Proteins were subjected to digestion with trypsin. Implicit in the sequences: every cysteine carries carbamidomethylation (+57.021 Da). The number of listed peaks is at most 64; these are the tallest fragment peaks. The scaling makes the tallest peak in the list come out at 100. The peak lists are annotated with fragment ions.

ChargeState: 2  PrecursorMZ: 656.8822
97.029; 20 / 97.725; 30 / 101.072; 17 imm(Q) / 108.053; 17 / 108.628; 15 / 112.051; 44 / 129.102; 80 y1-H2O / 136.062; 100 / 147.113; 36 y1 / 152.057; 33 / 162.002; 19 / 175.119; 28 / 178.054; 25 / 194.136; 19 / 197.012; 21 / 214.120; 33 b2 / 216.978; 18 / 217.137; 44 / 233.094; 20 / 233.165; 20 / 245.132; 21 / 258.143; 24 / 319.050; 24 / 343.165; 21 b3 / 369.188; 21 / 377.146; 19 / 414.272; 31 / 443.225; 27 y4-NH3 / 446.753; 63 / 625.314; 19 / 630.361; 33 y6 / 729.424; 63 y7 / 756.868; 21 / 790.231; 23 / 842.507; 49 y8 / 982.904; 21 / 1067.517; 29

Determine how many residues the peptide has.
12 residues in total.

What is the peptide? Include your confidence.
VNEKIVAVQQGK - 99%